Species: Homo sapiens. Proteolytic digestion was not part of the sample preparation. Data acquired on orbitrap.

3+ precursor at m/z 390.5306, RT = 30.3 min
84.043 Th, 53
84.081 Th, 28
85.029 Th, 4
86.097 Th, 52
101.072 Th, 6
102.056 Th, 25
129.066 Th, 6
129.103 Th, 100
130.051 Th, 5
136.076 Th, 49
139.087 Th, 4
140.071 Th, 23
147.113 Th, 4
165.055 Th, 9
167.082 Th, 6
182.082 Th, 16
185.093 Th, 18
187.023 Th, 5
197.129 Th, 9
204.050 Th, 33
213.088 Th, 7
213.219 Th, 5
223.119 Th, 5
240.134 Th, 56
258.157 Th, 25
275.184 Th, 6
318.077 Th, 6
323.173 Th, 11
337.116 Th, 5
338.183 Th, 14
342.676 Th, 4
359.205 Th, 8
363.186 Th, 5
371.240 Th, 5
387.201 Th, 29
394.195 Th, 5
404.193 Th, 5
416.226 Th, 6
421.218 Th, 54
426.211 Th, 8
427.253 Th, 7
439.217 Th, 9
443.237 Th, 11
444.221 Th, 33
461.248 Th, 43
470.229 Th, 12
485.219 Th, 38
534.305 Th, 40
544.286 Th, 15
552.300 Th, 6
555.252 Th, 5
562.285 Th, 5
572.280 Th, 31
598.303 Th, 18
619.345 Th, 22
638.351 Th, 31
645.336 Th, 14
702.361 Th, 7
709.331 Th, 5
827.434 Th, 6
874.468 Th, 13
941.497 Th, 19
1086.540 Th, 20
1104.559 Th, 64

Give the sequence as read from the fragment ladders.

The precursor at m/z 390.5306 with charge 3+ has a neutral mass of 1168.570 Da.

y ladder from the C-terminus, baseline water + proton = 19.018:
y1 182.082: +163.064 = Y
y2 338.183: +156.101 = R
y3 485.219: +147.036 = M(+15.99)
y4 598.303: +113.084 = L/I
Whole peptide (MH+) minus the last y ion: 571.27 = a gap, left open

We read the b series from the N-terminus, starting from a proton (1.007):
b2 258.157: +257.150 = maybe E + K, or R + T; order not shown
b3 387.201: +129.044 = E
b4 444.221: +57.020 = G
b5 572.280: +128.059 = Q

Putting the steps together: [257.150]EGQLM(ox)RY. This is not a full sequence. Mass does not tell L from I, so L stands for either.

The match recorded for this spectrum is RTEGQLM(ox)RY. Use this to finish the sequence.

The gap of 257.150 is RT, calculated 257.149.
The peptide's calculated mass is 1168.566 Da.

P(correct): 99%
Annotated peaks:
- imm(L/I), 86.097
- imm(Q), 101.072
- imm(E), 102.056
- imm(Y), 136.076
- y1, 182.082
- b2, 258.157
- y2, 338.183
- a3, 359.205
- b3, 387.201
- a4, 416.226
- y3-CH4SO, 421.218
- b4-H2O, 426.211
- b4, 444.221
- y3, 485.219
- y4-CH4SO, 534.305
- a5, 544.286
- b5-NH3, 555.252
- b5, 572.280
- y4, 598.303
- y5-NH3, 709.331